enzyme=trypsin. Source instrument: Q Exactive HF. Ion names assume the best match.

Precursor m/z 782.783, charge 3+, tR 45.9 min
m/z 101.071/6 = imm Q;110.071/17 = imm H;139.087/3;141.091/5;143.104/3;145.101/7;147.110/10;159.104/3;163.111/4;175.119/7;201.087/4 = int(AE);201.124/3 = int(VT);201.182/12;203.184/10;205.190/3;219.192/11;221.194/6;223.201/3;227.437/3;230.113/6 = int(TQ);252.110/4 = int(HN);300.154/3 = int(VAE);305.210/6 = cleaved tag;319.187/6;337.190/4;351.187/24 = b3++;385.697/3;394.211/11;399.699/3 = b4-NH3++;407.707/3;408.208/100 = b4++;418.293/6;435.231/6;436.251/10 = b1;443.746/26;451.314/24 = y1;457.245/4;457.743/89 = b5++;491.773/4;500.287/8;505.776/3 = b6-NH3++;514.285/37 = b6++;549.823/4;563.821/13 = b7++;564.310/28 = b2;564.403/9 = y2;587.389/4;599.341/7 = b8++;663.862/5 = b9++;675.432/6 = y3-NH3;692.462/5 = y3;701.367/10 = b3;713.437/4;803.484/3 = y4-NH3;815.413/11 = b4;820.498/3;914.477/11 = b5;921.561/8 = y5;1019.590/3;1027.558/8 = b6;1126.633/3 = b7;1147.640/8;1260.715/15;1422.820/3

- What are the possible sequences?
  [iTRAQ8plex]-MQHNVLVAEVTQQLK[iTRAQ8plex]
Match confidence: 99%